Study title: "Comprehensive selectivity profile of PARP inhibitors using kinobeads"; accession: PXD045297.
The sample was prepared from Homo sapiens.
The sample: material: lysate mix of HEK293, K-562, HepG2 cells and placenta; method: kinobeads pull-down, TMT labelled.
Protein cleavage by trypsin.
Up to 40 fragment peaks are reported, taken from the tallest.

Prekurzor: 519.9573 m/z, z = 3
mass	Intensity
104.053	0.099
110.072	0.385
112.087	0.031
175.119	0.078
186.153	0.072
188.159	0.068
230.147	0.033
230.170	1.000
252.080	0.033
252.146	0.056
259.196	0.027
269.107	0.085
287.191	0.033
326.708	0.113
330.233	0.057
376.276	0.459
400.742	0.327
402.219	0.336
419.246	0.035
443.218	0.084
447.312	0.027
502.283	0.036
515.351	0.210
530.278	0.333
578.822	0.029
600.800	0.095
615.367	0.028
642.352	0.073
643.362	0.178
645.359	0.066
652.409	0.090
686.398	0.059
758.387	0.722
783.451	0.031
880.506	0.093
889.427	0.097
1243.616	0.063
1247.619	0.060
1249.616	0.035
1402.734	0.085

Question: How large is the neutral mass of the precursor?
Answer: 1556.850 Da, which is the difference m/z − 1.00728 multiplied by 3.

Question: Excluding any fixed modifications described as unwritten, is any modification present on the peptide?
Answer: Yes, this peptide has a TMT 6/10/11-plex tag on the N-terminus and a TMT 6/10/11-plex tag on K9.

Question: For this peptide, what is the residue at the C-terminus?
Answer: K, lysine.

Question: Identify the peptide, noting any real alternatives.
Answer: [+229.1629]-GDQIDMHRK[+229.1629] [99%]

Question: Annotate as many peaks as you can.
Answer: 104.05 (immonium M); 110.07 (immonium H); 112.09 (immonium R-17); 230.17 (whole tag); 259.20 (a1); 269.11 (int. MH); 287.19 (b1); 326.71 (y3-17^2); 376.28 (y1); 400.74 (y4^2); 402.22 (b2); 502.28 (a3); 515.35 (y2-17); 530.28 (b3); 578.82 (y7^2); 615.37 (a4); 643.36 (b4); 652.41 (y3-17); 758.39 (b5); 783.45 (y4-17); 889.43 (b6)

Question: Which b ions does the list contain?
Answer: b1, b2, b3, b4, b5 and b6.

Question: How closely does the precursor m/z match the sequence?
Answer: Calc. m/z 519.9572, error +0.1 ppm.